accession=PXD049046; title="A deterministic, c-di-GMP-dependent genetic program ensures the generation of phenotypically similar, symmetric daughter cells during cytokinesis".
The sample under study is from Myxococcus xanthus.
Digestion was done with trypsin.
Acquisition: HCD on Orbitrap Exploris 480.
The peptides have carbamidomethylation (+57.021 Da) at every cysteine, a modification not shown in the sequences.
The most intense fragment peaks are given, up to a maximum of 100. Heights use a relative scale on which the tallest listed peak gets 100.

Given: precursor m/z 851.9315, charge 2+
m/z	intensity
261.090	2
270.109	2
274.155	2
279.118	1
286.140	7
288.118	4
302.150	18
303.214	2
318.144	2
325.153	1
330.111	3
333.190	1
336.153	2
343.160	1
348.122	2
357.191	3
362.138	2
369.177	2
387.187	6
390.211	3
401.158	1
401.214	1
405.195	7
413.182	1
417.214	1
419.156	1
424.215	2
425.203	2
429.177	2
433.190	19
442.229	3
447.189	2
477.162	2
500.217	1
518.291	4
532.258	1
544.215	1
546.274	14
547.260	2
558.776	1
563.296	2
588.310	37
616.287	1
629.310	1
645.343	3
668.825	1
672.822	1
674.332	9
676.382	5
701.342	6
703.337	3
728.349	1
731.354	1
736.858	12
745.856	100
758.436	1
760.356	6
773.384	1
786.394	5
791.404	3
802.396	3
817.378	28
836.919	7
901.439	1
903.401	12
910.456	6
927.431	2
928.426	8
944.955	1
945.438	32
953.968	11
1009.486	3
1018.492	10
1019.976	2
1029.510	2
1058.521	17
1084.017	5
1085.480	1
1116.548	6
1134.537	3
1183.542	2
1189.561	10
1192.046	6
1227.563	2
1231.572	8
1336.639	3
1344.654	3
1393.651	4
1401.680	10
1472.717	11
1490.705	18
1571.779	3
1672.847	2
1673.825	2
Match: VIPGFMIQGGDPTGTGR 99%
Mods: none | Elemental formula: C74H119N21O23S | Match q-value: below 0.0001
Peaks accounted for: 270.109 = internal GDP, 279.118 = internal FM, 302.150 = internal PGF, 333.190 = y3, 390.211 = y4, 433.190 = internal PGFM, 546.274 = internal PGFMI, 588.310 = y6, 645.343 = b6, 668.825 = y13^2, 674.332 = internal PGFMIQ, 703.337 = y7, 745.856 = y15^2, 760.356 = y8, 802.396 = y16^2, 817.378 = y9, 927.431 = y10-18, 945.438 = y10, 1058.521 = y11, 1189.561 = y12, 1336.639 = y13, 1393.651 = y14, 1490.705 = y15
Likely co-fragmented peptide: VADTMESFTVAGIDSTHDEMLRK [z=3] - 286.140 = b3, 303.214 = y2, 387.187 = b4, 676.382 = y5, 791.404 = y6, 1029.510 = y8, 1116.548 = y9, 1231.572 = y10, 1344.654 = y11, 1401.680 = y12, 1472.717 = y13, 1571.779 = y14